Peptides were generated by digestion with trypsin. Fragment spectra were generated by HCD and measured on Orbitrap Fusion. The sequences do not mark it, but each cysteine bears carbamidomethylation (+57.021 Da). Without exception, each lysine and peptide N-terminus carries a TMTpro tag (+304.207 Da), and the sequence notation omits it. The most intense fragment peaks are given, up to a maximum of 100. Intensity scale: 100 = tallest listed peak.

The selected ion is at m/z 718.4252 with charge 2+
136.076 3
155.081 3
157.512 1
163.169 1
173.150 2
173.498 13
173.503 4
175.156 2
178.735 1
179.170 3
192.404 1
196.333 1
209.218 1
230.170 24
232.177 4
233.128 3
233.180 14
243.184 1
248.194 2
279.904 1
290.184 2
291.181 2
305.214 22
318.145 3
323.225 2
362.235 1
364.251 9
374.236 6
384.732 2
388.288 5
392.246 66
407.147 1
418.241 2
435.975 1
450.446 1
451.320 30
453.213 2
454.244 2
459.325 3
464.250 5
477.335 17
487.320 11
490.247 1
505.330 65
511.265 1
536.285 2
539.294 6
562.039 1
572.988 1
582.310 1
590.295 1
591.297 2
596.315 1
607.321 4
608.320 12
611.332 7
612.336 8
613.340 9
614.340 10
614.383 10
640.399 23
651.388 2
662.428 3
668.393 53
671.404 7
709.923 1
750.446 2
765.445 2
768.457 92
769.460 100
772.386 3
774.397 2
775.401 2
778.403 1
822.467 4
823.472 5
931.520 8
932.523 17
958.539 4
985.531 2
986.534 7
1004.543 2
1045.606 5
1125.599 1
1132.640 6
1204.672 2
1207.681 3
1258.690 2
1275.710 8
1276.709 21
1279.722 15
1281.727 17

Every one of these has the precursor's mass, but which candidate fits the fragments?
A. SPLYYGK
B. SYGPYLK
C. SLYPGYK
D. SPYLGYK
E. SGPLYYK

C.

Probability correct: 0.99
Ions assigned: imm(Y) 136.076; int(PG) 155.081; whole tag 305.214; int(YPG) 318.145; a1 364.251; y4^2 384.732; b1 392.246; y1 451.320; a2 477.335; b2-18 487.320; b2 505.330; y2 614.383; a3 640.399; b3 668.393; y3 671.404; y4-18 750.446; b4 765.445; y4 768.457; b5 822.467; y5 931.520; b6 985.531